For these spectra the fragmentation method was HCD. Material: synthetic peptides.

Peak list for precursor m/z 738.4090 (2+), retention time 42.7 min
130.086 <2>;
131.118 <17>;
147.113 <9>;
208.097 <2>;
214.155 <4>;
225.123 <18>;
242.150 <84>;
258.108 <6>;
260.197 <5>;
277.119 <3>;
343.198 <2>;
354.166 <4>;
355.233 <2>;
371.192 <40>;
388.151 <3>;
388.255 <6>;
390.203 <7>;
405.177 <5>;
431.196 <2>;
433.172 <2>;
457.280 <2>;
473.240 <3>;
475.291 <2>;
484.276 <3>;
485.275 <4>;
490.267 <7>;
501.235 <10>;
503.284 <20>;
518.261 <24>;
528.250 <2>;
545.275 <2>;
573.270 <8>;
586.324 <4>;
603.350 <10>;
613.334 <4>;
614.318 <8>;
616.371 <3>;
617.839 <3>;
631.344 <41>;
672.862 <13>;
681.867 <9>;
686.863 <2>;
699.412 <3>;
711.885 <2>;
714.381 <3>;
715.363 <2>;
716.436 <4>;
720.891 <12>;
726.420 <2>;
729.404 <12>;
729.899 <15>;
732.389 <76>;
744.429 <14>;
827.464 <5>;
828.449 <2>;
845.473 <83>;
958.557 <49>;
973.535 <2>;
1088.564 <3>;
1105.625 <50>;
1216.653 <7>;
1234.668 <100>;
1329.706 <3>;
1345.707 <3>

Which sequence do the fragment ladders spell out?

The precursor ion (m/z 738.4090, charge 2+) has a neutral mass of 1474.803 Da.

y ladder as read from the C-terminus, with water plus a proton (19.018) as the base:
y1 147.113: +128.095 = K
y2 260.197: +113.084 = L/I
y3 388.255: +128.058 = Q
y4 503.284: +115.029 = D
y6 732.389: +229.105 = a gap that could be Q + T
y8 958.557: +226.168 = possibly L/I + L/I
y9 1105.625: +147.068 = F
y10 1234.668: +129.043 = E
Step from the final y ion to the whole peptide (MH+): 241.14 = a gap that could be L/I + Q

The b series goes from the N-terminus, and its starting value is a proton (1.007):
b2 242.150: +241.143 = a gap that could be L/I + Q
b3 371.192: +129.042 = E
b4 518.261: +147.069 = F
b5 631.344: +113.083 = L/I
b6 744.429: +113.085 = L/I
b7 845.473: +101.044 = T
b8 973.535: +128.062 = Q
b9 1088.564: +115.029 = D
b11 1329.706: +241.142 = a gap that could be L/I + Q
Between the last b ion and the whole peptide (MH+ - H2O): 128.09 = K

Result: [gap 241.143]EFLLTQDQLK, incomplete where a mass is shown. Mass does not tell L from I, so L stands for either.

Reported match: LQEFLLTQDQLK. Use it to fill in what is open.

The gap of 241.143 is LQ, calculated 241.143.
The peptide's calculated mass is 1474.803 Da.

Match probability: 99%
Explained peaks: 130.086 y(1)-17, 147.113 y(1), 214.155 a(2), 225.123 b(2)-17, 242.150 b(2), 258.108 internal-QE, 260.197 y(2), 277.119 internal-EF, 343.198 a(3), 354.166 b(3)-17, 371.192 b(3), 388.255 y(3), 390.203 internal-EFL, 405.177 internal-QEF, 475.291 internal-FLLT, 485.275 y(4)-18, 490.267 a(4), 501.235 b(4)-17, 503.284 y(4), 518.261 b(4), 603.350 a(5), 613.334 b(5)-18, 614.318 b(5)-17, 617.839 y(10)^2, 631.344 b(5), 672.862 y(11)-18^2, 681.867 y(11)^2, 714.381 y(6)-18, 715.363 y(6)-17, 716.436 a(6), 726.420 b(6)-18, 729.404 prec-18^2, 729.899 prec-17^2, 732.389 y(6), 744.429 b(6), 827.464 b(7)-18, 828.449 b(7)-17, 845.473 b(7), 958.557 y(8), 973.535 b(8), 1088.564 b(9), 1105.625 y(9), 1216.653 y(10)-18, 1234.668 y(10), 1329.706 b(11), 1345.707 y(11)-17